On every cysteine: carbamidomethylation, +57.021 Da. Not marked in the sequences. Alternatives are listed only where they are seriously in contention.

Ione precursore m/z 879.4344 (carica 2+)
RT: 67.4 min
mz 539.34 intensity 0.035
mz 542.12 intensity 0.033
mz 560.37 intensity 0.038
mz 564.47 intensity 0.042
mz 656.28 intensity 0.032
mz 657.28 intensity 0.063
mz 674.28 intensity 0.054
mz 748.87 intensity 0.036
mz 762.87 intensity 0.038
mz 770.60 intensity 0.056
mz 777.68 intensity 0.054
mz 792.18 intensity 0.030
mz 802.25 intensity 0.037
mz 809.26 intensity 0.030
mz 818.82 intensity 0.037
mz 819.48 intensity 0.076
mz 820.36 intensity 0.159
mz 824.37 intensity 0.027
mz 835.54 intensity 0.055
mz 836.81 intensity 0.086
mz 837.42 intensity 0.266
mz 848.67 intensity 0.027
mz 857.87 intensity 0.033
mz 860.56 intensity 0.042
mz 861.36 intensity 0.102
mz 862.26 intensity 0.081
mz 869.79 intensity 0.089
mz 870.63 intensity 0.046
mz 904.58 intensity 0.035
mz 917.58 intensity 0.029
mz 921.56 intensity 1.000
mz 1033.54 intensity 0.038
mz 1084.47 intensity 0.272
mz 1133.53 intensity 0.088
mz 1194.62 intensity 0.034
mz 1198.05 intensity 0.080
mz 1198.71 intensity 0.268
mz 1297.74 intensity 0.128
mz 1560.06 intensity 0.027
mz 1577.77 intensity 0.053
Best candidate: SMLEVNYPMENGIVR(+6.02), probability 99%
Mass error: -2.3 ppm | Explained intensity: 70% | Backbone bonds with an ion: 8 of 14 | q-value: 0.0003 | Residues whose order the peaks leave open: S1-M2, L3-E4, M9-E10, N11-V14
Peak assignments:
mz 539.34 intensity 0.035 "?"
mz 542.12 intensity 0.033 "?"
mz 560.37 intensity 0.038 "b5+"
mz 564.47 intensity 0.042 "y5+"
mz 656.28 intensity 0.032 "b6-H2O+"
mz 657.28 intensity 0.063 "b6-NH3+"
mz 674.28 intensity 0.054 "b6+"
mz 748.87 intensity 0.036 "?"
mz 762.87 intensity 0.038 "?"
mz 770.60 intensity 0.056 "y13++"
mz 777.68 intensity 0.054 "?"
mz 792.18 intensity 0.030 "?"
mz 802.25 intensity 0.037 "?"
mz 809.26 intensity 0.030 "?"
mz 818.82 intensity 0.037 "?"
mz 819.48 intensity 0.076 "b7-H2O+"
mz 820.36 intensity 0.159 "b7-NH3+"
mz 824.37 intensity 0.027 "y7+"
mz 835.54 intensity 0.055 "?"
mz 836.81 intensity 0.086 "?"
mz 837.42 intensity 0.266 "b7+"
mz 848.67 intensity 0.027 "?"
mz 857.87 intensity 0.033 "?"
mz 860.56 intensity 0.042 "?"
mz 861.36 intensity 0.102 "?"
mz 862.26 intensity 0.081 "?"
mz 869.79 intensity 0.089 "?"
mz 870.63 intensity 0.046 "?"
mz 904.58 intensity 0.035 "y8-NH3+"
mz 917.58 intensity 0.029 "b8-NH3+"
mz 921.56 intensity 1.000 "y8+"
mz 1033.54 intensity 0.038 "?"
mz 1084.47 intensity 0.272 "y9+"
mz 1133.53 intensity 0.088 "?"
mz 1194.62 intensity 0.034 "b10+"
mz 1198.05 intensity 0.080 "?"
mz 1198.71 intensity 0.268 "y10+"
mz 1297.74 intensity 0.128 "y11+"
mz 1560.06 intensity 0.027 "?"
mz 1577.77 intensity 0.053 "b14+"

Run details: Derived from Mus musculus. The sample: strain: TtT/GF; material: cultured cells; silac mix: vehicle (light) and SB431542 TGFβ receptor I inhibitor (heavy); fraction: fraction 4. The enzyme used for digestion was trypsin. The peptides were measured on LTQ Orbitrap. Fragment m/z values are accurate only to about 0.5.